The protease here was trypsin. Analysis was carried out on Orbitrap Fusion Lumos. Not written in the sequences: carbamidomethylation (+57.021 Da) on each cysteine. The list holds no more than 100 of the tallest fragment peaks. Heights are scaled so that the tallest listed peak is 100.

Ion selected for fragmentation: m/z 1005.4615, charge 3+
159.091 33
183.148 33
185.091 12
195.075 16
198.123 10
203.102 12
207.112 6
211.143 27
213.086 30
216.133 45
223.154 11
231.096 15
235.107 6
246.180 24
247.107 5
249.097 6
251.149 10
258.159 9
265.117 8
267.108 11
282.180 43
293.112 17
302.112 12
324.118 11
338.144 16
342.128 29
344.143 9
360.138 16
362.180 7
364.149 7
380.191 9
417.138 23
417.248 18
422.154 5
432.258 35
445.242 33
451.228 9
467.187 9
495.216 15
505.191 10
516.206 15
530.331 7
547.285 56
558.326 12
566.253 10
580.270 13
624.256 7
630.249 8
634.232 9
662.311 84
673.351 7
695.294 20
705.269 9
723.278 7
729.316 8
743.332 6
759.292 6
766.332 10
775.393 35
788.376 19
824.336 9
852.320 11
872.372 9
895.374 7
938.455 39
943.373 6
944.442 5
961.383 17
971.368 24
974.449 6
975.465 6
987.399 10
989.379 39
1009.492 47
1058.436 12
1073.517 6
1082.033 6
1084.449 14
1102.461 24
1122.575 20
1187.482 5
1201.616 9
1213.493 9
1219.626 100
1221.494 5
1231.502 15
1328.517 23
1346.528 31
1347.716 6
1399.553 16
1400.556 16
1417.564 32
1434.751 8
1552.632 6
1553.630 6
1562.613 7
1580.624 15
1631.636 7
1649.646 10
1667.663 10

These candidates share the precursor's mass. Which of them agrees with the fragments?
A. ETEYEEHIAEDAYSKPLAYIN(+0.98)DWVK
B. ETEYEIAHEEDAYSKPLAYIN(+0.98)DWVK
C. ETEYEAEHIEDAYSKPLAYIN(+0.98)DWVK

Answer: C

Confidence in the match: confident, 99%
Peak assignments:
imm W 159.091
internal PL-CO 183.148
internal SK-H2O 198.123
a2 203.102
internal AY-CO 207.112
internal PL 211.143
b2-H2O 213.086
internal SK 216.133
internal HI-CO 223.154
b2 231.096
internal AY 235.107
y2 246.180
internal EH-H2O 249.097
internal HI 251.149
internal EY-CO 265.117
internal EH 267.108
internal PLA 282.180
internal EY 293.112
internal DW 302.112
internal AEH 338.144
b3-H2O 342.128
internal IN(+0.98)D 344.143
b3 360.138
internal EHI-H2O 362.180
internal YEA 364.149
internal EHI 380.191
internal N(+0.98)DW 417.138
internal EYE 422.154
y3 432.258
internal PLAY 445.242
internal AEHI 451.228
internal EAEH 467.187
internal HIED 495.216
b4-H2O 505.191
internal N(+0.98)DWV 516.206
y4 547.285
internal PLAYI 558.326
b5-H2O 634.232
y5 662.311
internal PLAYIN(+0.98) 673.351
b6-H2O 705.269
b6 723.278
y6 775.393
b7 852.320
y7 938.455
a8 961.383
b8-H2O 971.368
b8 989.379
y8 1009.492
y18-NH3++ 1073.517
y18++ 1082.033
b9-H2O 1084.449
b9 1102.461
y9 1122.575
y10-H2O 1201.616
b10-H2O 1213.493
y10 1219.626
b10 1231.502
b11-H2O 1328.517
b11 1346.528
y11 1347.716
b12-H2O 1399.553
b12-H2O M+1 1400.556
b12 1417.564
y12 1434.751
a13 1552.632
a13 M+1 1553.630
b13-H2O 1562.613
b13 1580.624
b14-H2O 1649.646
b14 1667.663